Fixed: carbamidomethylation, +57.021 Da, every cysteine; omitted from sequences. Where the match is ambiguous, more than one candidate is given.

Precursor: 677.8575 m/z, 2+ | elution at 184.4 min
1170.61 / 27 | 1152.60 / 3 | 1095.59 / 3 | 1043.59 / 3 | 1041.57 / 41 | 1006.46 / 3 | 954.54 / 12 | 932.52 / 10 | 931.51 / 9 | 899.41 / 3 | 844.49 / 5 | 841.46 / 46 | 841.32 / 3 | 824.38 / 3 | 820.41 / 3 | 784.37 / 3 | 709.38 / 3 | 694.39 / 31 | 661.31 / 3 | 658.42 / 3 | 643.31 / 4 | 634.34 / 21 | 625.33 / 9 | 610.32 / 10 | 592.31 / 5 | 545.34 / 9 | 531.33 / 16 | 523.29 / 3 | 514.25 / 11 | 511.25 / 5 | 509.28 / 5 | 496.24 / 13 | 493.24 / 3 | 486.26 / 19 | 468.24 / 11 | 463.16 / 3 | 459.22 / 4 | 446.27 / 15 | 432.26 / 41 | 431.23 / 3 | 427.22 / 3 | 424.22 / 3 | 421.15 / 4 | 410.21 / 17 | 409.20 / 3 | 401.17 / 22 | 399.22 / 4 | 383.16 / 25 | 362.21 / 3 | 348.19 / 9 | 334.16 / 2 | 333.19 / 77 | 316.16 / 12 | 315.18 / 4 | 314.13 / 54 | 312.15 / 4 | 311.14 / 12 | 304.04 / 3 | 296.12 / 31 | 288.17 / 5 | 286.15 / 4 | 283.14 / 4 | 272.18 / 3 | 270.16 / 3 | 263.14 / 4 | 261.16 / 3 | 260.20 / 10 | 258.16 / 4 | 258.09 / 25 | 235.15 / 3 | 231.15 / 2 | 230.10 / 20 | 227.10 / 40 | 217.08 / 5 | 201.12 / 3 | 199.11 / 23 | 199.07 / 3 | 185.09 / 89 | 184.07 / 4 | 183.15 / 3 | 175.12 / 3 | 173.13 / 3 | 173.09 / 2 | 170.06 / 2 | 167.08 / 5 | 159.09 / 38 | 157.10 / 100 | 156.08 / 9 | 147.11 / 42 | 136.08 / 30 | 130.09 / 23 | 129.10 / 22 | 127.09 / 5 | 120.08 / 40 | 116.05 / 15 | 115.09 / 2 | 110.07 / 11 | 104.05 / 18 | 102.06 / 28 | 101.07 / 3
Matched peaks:
y1 +K 147.11
y2 +W 333.19
y3 +V 432.26
y4 +V 531.33
y5 +Y 694.39
y6 +F 841.46
y7 +L 954.54
y8 +S 1041.57
y9 +E 1170.61
y10(2+) +P 634.34
b2 +SP 185.09
b3 +E 314.13
b4 +S 401.17
b5 +L 514.25
b6 +F 661.31
b7 +Y 824.38
y1-18 129.10
y1-17 130.09
y2-18 315.18
y2-17 316.16
y9-18 1152.60
y10-18(2+) 625.33
b2-18 167.08
b3-18 296.12
b4-18 383.16
b5-18 496.24
b6-18 643.31
a2 157.10
a5 486.26
int(SL-28) 173.13
int(ES-18) 199.07
int(PE-28) 199.11
int(SL) 201.12
int(ES) 217.08
int(PE) 227.10
int(YV-28) 235.15
int(VW-28) 258.16
int(LF) 261.16
int(YV) 263.14
int(FY-28) 283.14
int(VW) 286.15
int(FY) 311.14
int(SLF) 348.19
int(YVV) 362.21
int(FYV) 410.21
int(LFY) 424.22
int(PESL) 427.22
int(FYVV) 509.28
int(SLFY) 511.25
int(LFYV) 523.29
imm. E 102.06
imm. F 120.08
imm. Y 136.08
imm. W 159.09
Hits: {"SPESLFYVVWK": 0.99}
Mods: none
Mass error: +2.6 ppm
Intensity explained: 80%
Bond coverage: 10 of 10
Taxon: Homo sapiens
Measured neutral mass: 1353.700 Da
Residues whose order the peaks leave open: none

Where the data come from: The sample was obtained from Homo sapiens. Conditions of this sample: strain: LoVo. Ions fragmented via HCD.